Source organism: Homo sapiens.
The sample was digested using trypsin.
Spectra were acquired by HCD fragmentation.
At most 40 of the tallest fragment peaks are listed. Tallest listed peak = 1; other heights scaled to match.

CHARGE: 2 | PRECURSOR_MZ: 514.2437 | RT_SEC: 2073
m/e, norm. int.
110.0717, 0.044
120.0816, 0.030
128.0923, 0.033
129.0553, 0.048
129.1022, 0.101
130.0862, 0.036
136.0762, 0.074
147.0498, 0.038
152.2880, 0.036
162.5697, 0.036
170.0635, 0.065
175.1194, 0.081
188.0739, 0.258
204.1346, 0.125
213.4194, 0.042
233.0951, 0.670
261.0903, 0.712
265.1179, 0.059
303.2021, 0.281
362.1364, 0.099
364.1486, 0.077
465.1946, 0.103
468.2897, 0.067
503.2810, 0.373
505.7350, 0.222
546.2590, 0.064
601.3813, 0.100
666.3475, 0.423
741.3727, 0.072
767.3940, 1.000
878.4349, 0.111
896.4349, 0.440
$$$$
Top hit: METYAEVGK (secure)
Mods: none
Elemental formula: C44H70N10O16S
Error: +3.5 ppm
Cleavages seen: 6 of 8
From protein: Sorting nexin-32 (SNX32, Q86XE0)
Protein positions: 1-9
Observed mass: 1026.473 Da
Annotated peaks:
767.3940: y7+
261.0903: b2+
233.0951: a2+
896.4349: y8+
666.3475: y6+
503.2810: y5+
303.2021: y3+
505.7350: parent-NH3++
204.1346: y2+
878.4349: y8-H2O+
465.1946: int(ETYA)
129.1022: y1-H2O+
362.1364: b3+
364.1486: int(YAE)
136.0762: imm. Y
265.1179: int(TY)
130.0862: y1-NH3+